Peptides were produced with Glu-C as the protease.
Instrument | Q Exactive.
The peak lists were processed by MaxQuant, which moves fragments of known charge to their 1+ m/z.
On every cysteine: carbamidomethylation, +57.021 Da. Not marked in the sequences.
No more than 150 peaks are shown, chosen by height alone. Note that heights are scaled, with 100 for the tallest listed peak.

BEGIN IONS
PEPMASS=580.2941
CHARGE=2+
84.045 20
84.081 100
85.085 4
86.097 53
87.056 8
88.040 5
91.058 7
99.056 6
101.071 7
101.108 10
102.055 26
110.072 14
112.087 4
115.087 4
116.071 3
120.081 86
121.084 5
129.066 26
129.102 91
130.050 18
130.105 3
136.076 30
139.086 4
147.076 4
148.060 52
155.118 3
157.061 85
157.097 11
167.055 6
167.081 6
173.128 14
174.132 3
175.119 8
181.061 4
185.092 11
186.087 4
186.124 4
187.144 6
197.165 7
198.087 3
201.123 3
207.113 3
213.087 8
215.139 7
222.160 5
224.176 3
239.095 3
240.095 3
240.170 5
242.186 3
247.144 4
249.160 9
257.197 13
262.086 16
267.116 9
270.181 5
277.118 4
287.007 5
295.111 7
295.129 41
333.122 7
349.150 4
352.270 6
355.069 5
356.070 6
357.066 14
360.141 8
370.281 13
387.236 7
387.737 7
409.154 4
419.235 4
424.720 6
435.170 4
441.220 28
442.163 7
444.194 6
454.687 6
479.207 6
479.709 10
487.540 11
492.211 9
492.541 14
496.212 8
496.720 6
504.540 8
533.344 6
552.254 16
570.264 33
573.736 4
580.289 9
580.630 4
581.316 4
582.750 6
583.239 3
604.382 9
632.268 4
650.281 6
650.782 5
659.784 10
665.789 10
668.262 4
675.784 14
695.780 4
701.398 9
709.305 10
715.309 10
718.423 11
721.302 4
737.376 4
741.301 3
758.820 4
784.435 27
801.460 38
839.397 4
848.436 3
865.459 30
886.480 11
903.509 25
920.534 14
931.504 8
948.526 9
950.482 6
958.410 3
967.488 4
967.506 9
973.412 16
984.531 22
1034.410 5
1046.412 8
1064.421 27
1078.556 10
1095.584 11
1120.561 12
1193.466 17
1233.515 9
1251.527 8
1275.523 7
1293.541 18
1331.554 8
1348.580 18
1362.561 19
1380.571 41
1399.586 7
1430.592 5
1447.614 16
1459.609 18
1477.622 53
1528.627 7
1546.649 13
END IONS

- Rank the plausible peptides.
  KKLYANM(+15.99)FE
Conf.: 99%

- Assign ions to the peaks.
  148.060 y1, 295.129 y2, 442.163 y3, 257.197 b2, 370.281 b3, 533.344 b4, 604.382 b5, 718.423 b6, 865.459 b7, 130.050 y1-H2O, 277.118 y2-H2O, 492.211 y4-CH4SO, 839.397 y7-CH4SO, 967.488 y8-CH4SO, 240.170 b2-NH3, 352.270 b3-H2O, 701.398 b6-NH3, 801.460 b7-CH4SO, 848.436 b7-NH3, 424.720 b7-NH3^2+, 948.526 b8-CH4SO, 101.108 a1, 333.122 internal ANM(+15.99), 349.150 internal YAN, 409.154 internal NM(+15.99)F, 84.045 Imm-E-H2O, 84.081 Imm-K-NH3, 86.097 Imm-L/I, 87.056 Imm-N, 102.055 Imm-E, 120.081 Imm-F, 136.076 Imm-Y, 85.085 Imm-K-NH3 M+1, 121.084 Imm-F M+1

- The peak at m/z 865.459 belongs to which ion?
  Assignment for m/z 865.459: b7, i.e. the first 7 residues (KKLYANM), charge 1+.

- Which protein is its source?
  Peptidyl-prolyl cis-trans isomerase FKBP4 (FKBP4, Q02790), residues 408 to 416.

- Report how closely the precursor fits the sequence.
  Calc. m/z 580.2944, error -0.6 ppm.